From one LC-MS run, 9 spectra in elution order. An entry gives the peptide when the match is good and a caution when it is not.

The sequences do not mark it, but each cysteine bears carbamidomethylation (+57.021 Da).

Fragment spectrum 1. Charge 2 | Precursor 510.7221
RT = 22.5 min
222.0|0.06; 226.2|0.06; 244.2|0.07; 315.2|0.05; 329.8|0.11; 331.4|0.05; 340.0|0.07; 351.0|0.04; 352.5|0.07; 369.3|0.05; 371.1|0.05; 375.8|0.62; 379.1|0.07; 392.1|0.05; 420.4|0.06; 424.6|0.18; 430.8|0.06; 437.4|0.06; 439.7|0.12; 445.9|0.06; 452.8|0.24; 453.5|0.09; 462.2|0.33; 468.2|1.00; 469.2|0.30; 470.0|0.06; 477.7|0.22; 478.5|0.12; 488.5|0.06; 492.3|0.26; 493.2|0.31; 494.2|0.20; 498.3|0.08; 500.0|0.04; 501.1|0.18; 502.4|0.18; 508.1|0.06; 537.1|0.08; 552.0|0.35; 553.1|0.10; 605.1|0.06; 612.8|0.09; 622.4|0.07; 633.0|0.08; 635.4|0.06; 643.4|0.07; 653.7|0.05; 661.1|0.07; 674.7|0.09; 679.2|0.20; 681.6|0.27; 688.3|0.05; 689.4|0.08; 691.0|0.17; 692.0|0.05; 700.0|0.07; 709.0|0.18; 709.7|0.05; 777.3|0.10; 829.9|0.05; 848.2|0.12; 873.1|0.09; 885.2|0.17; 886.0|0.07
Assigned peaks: 244.2 = y2 | 315.2 = y3 | 340.0 = b3 | 375.8 = y8-H3PO4 2+ | 424.6 = y8 2+ | 462.2 = prec-H3PO4 2+ | 552.0 = b5 | 553.1 = b5 iso1 | 679.2 = b8-H3PO4 | 777.3 = b8 | 848.2 = y8
Candidate: ATS(+79.97)PDPGAPK
Match confidence: 98%
Other candidates: nothing close
Molecular formula: C40H66N11O18P
Bond coverage: 5 of 9
Measured neutral mass: 1019.430 Da

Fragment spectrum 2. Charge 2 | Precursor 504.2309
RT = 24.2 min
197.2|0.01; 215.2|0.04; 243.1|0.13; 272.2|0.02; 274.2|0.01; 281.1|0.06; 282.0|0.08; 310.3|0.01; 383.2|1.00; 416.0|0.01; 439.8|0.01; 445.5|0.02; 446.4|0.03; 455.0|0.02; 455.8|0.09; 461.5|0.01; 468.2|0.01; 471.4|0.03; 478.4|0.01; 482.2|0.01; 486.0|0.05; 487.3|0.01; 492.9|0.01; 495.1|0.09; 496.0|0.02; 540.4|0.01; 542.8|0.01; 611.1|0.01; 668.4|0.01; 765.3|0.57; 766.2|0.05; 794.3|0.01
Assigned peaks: 215.2 = a2 | 243.1 = b2 | 272.2 = y2 | 383.2 = y7 2+ | 468.2 = b5 | 495.1 = prec-H2O 2+ | 765.3 = y7 | 766.2 = y7 iso1
Candidate: IEPGAST(+79.97)PR
Match confidence: 55%
Other candidates: IEPGAS(+79.97)TPR, 45%
Measured neutral mass: 1006.447 Da

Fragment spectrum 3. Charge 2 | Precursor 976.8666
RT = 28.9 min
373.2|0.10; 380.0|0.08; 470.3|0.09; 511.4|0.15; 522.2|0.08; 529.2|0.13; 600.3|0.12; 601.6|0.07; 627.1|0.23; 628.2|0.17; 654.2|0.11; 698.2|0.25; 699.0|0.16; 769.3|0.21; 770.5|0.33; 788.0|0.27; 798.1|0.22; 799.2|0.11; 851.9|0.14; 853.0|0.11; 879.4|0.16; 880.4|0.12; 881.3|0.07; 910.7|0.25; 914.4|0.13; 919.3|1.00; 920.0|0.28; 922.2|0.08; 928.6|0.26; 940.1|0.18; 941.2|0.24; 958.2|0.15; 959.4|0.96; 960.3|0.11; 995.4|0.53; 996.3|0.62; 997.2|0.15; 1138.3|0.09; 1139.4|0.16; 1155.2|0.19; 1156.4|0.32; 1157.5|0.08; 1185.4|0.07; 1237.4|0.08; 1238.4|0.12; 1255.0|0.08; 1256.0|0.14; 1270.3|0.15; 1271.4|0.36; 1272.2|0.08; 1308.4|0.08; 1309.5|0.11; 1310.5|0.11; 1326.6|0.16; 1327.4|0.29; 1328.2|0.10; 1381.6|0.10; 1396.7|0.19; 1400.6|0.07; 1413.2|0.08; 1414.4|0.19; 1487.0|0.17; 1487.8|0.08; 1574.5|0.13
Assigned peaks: 373.2 = y3 | 380.0 = b3 | 522.2 = y4-H2O | 529.2 = y5-H3PO4 or y10-H3PO4 2+ | 600.3 = y6-H3PO4 | 627.1 = y5 | 698.2 = y6 | 769.3 = y7 | 798.1 = b7 | 799.2 = b7 iso1 | 851.9 = y15 2+ | 940.1 = b8-H2O | 958.2 = b8 | 995.4 = y9 | 1138.3 = y10-NH3 | 1237.4 = b11-H2O | 1270.3 = y11 | 1308.4 = b12-H2O | 1413.2 = b13
Candidate: SYESSEDCPEAASS(+79.97)PTR
Match confidence: 90%
Other candidates: SYESSEDCPEAASSPT(+79.97)R, 5%
Molecular formula: C74H114N21O37PS
Bond coverage: 10 of 16
Measured neutral mass: 1951.719 Da

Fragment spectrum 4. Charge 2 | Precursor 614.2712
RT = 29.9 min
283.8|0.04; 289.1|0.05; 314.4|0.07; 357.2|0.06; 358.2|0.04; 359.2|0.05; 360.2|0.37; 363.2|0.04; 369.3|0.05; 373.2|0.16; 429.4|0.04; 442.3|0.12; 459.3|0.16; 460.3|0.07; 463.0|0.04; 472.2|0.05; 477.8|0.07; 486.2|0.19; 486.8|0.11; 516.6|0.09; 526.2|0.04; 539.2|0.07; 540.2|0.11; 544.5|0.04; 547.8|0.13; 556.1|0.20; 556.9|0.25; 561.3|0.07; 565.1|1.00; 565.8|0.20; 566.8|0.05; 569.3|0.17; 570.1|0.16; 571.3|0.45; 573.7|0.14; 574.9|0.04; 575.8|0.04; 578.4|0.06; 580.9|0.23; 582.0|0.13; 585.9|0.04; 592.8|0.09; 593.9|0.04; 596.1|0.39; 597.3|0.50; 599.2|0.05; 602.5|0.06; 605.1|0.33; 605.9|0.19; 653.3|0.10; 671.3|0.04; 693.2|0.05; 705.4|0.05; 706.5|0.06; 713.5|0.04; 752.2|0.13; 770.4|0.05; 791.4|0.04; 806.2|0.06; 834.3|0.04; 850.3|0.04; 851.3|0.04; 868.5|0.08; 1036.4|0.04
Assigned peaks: 289.1 = y2 | 360.2 = y3 | 442.3 = y4-NH3 | 459.3 = y4 | 460.3 = y4 iso1 | 565.1 = prec-H3PO4 2+ | 569.3 = b5 | 605.1 = prec-H2O 2+ | 671.3 = b7-H3PO4 | 752.2 = b7-NH3 | 850.3 = b8-H2O | 868.5 = b8 | 1036.4 = b10-NH3
Candidate: ASS(+79.97)NESLVANR
Match confidence: 55%
Other candidates: ASSNES(+79.97)LVANR, 30%; AS(+79.97)SNESLVANR, 15%
Measured neutral mass: 1226.528 Da

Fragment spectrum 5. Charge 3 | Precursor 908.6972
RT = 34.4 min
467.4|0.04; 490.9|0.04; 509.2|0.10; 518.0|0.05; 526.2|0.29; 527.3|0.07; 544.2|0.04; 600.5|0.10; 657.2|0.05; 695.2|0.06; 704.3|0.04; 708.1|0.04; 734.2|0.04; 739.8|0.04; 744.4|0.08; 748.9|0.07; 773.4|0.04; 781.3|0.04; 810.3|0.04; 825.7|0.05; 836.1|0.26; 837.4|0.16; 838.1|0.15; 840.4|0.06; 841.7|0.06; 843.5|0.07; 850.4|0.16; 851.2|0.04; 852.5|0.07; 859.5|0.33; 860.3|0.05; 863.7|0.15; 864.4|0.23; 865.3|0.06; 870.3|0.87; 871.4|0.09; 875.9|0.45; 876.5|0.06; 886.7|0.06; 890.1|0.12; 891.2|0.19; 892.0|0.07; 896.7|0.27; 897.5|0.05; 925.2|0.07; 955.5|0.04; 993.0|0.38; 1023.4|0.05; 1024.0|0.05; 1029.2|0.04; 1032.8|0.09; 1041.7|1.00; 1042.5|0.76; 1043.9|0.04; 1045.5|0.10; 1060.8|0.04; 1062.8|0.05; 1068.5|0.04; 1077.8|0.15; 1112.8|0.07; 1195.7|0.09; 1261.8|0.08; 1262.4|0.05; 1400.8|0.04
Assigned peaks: 544.2 = b6-H3PO4 | 600.5 = y5 | 748.9 = y12 2+ | 836.1 = y14 2+ | 875.9 = prec-H3PO4 3+ | 925.2 = b9 | 993.0 = y18-H3PO4 2+ or y17 2+ | 1041.7 = y18 2+ | 1077.8 = y19 2+
Candidate: S(+79.97)NSSDAPGEESSS(+79.97)ETEKEIPVEQK
Match confidence: 15%
Other candidates: SNS(+79.97)SDAPGEESSS(+79.97)ETEKEIPVEQK, 10%; SNSS(+79.97)DAPGEESSS(+79.97)ETEKEIPVEQK, 10%; S(+79.97)NSSDAPGEESSSET(+79.97)EKEIPVEQK, 10%
Measured neutral mass: 2723.070 Da

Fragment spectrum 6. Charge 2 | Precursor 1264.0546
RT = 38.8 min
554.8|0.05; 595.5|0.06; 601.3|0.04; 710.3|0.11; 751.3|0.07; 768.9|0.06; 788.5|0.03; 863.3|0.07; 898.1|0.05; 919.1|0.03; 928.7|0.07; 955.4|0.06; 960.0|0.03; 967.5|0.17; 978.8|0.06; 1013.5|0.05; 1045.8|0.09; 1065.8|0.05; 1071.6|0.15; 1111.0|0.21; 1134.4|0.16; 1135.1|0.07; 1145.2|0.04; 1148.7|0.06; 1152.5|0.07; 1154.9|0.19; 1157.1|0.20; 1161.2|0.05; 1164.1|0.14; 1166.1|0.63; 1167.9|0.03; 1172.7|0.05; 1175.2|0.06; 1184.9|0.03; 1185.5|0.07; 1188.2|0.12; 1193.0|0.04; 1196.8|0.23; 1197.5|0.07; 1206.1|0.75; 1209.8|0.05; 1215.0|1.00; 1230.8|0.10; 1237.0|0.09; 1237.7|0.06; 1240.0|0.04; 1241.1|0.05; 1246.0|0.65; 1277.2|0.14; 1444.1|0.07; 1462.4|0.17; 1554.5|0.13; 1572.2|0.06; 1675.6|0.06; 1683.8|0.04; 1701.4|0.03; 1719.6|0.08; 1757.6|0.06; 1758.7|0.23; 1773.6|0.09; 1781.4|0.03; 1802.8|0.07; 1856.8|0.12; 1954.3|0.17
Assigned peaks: 710.3 = y6 | 751.3 = b8-H2O | 928.7 = y17-H3PO4 2+ | 955.4 = b10 | 960.0 = y8-H2O | 1013.5 = y18 2+ | 1071.6 = y20-H3PO4 2+ | 1152.5 = b12-H3PO4 | 1154.9 = y21-H2O 2+ | 1164.1 = y21 2+ | 1215.0 = prec-H3PO4 2+ | 1277.2 = y11 | 1462.4 = b14 | 1554.5 = y13-H2O | 1572.2 = y13 | 1701.4 = y14 | 1719.6 = b17-H3PO4 | 1758.7 = y15 | 1856.8 = y17-H3PO4 | 1954.3 = y17
Candidate: LSSLTAPVGEKS(+79.97)PDSTS(+79.97)PSYSTR
Match confidence: 75%
Other candidates: LSSLTAPVGEKS(+79.97)PDS(+79.97)TSPSYSTR, 10%; LSSLTAPVGEKS(+79.97)PDST(+79.97)SPSYSTR, 5%
Measured neutral mass: 2526.095 Da

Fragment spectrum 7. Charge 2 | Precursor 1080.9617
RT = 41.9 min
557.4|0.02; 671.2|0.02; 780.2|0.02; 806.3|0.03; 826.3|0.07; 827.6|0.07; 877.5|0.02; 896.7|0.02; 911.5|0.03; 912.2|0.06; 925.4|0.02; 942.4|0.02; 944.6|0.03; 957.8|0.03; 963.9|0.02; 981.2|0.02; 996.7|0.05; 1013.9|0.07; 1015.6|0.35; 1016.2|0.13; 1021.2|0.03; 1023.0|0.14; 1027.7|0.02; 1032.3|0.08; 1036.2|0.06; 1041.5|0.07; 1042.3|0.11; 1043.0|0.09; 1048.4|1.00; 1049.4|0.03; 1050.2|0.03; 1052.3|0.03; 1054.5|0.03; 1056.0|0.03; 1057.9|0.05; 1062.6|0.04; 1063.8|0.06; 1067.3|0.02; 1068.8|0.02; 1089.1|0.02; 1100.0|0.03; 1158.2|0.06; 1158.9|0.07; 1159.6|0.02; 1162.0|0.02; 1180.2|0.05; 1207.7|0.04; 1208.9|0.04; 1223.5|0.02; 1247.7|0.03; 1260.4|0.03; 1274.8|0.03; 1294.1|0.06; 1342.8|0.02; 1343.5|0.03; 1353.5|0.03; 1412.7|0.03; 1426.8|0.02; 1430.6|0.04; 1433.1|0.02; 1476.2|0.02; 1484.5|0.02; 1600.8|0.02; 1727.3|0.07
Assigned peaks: 671.2 = y6 | 981.2 = b8 | 1050.2 = b9-H2O | 1343.5 = y12 | 1430.6 = y13
Candidate: CICPSLSYSPASS(+79.97)PQSSPR
Match confidence: 55%
Other candidates: CICPSLSYSPAS(+79.97)SPQSSPR, 15%; CICPSLSYSPASSPQSS(+79.97)PR, 10%; CICPSLSYS(+79.97)PASSPQSSPR, 10%
Measured neutral mass: 2159.909 Da

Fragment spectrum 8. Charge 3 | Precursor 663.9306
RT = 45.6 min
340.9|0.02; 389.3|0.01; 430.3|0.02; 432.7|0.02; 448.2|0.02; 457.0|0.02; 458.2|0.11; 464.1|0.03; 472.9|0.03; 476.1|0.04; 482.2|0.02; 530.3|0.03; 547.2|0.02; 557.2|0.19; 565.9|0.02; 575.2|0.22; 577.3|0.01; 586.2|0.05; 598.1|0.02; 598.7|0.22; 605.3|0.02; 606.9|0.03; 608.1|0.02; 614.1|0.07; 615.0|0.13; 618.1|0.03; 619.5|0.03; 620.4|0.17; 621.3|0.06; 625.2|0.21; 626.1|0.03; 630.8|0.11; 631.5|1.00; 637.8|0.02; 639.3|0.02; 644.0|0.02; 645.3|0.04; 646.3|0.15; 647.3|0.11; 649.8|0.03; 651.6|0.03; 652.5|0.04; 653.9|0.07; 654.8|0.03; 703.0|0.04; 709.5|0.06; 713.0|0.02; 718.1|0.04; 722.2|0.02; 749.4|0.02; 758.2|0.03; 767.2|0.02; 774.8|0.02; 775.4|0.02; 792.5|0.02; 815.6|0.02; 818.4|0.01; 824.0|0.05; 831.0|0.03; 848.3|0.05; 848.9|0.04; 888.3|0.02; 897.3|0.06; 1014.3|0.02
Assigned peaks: 586.2 = b5 | 598.7 = y16 3+ or b11 2+ | 606.9 = b12-H3PO4 2+ | 631.5 = prec-H3PO4 3+ | 653.9 = y13-H3PO4 2+ | 774.8 = y15-H3PO4 2+ | 831.0 = b16-H3PO4 2+
Candidate: VPFLEGVNGDS(+79.97)DHSGS(+79.97)GR
Match confidence: 40%
Other candidates: VPFLEGVNGDS(+79.97)DHS(+79.97)GSGR, 30%; VPFLEGVNGDSDHS(+79.97)GS(+79.97)GR, 20%
Measured neutral mass: 1988.770 Da

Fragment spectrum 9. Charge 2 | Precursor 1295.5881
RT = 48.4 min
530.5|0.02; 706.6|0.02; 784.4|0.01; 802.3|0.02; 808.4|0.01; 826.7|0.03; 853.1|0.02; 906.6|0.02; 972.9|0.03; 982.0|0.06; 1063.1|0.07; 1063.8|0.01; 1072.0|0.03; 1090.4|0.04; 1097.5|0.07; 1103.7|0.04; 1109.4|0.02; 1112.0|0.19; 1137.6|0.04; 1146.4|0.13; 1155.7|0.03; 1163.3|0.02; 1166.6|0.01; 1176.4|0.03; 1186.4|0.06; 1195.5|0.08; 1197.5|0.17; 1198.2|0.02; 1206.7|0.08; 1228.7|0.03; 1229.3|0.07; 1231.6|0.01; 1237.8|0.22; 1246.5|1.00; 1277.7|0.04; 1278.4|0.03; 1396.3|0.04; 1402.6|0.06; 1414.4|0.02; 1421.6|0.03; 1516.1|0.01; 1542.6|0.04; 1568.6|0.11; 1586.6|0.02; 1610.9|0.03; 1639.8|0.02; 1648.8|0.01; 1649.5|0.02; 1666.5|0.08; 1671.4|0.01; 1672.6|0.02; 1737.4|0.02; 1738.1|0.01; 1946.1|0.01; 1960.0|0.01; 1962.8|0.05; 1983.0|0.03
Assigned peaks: 802.3 = y8 | 972.9 = y18-H2O 2+ | 982.0 = y18 2+ | 1063.1 = y20-H3PO4 2+ | 1090.4 = b10-H3PO4 | 1112.0 = y20 2+ | 1146.4 = y21-H3PO4 2+ | 1176.4 = y11 | 1186.4 = y21-H2O 2+ | 1195.5 = y21 2+ | 1246.5 = prec-H3PO4 2+ | 1396.3 = b12-H2O | 1402.6 = y13 | 1568.6 = y15-H3PO4 | 1639.8 = y16-H3PO4 | 1649.5 = y15-NH3 | 1666.5 = y15 | 1962.8 = y18
Candidate: SLS(+79.97)PYPKAPS(+79.97)PEFLNGNNSVVGR
Match confidence: 85%
Other candidates: nothing close
Molecular formula: C108H170N30O40P2
Bond coverage: 7 of 22
Measured neutral mass: 2589.162 Da

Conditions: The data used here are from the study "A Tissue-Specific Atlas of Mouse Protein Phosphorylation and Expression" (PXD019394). The specimen is from Mus musculus. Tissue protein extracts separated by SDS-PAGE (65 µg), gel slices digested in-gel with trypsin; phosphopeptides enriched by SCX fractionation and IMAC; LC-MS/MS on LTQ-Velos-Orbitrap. Recorded for this sample: run type: fraction series; material: testis; extract: phosphopeptides, SCX-IMAC enrichment; fraction: 4. The proteins underwent trypsin digestion. Fragmentation technique: CID. The fragment scans are low resolution (about ±0.5 m/z).